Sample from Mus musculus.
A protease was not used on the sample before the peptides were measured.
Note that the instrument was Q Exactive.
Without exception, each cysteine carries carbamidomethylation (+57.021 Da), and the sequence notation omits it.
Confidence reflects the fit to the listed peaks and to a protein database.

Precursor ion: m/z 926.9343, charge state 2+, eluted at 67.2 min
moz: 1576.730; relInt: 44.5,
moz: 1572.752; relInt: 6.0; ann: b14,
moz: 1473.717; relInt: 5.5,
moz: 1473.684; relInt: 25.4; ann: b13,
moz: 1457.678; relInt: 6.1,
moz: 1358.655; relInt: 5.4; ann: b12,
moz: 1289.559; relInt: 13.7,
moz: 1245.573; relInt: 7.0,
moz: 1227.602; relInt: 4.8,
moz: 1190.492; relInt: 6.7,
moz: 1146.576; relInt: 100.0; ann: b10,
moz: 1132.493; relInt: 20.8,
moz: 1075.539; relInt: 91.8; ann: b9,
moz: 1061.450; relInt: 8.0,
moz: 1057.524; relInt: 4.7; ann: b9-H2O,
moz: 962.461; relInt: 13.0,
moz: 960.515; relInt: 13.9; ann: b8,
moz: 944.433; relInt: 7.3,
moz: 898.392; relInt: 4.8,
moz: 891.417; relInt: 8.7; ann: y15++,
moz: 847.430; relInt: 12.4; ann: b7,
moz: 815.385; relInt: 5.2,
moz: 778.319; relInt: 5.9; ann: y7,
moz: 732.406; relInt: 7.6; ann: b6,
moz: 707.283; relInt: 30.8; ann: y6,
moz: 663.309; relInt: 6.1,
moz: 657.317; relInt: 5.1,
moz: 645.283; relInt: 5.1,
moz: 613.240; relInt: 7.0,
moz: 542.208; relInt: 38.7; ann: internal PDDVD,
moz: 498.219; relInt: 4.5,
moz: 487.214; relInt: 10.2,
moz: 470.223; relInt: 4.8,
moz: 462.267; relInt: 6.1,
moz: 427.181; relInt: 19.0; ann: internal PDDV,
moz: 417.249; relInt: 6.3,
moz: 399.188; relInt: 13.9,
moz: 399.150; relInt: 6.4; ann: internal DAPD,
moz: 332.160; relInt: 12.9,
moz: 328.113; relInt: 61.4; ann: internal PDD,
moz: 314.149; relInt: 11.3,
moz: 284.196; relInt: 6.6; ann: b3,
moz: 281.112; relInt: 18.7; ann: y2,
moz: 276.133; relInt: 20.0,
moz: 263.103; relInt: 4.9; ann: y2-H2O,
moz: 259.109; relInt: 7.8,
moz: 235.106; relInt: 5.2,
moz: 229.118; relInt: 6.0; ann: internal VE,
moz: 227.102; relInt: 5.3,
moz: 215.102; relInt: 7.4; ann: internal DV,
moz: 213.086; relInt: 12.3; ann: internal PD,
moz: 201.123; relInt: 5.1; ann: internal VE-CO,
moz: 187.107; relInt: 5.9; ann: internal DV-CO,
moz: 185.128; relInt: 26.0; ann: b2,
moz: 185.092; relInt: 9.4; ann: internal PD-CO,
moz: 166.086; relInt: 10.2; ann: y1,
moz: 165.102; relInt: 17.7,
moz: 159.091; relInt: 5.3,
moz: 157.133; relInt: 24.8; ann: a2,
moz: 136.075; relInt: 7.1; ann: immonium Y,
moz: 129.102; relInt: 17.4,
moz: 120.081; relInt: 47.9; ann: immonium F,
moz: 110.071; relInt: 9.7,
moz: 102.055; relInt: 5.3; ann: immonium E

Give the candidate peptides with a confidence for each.
1. AIVEYRDLDAPDDVDF (confidence 99%)

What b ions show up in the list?
b2, b3, b6, b7, b8, b9, b10, b12, b13 and b14.

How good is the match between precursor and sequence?
Since the calculated m/z is 926.9336, the error works out to +0.7 ppm.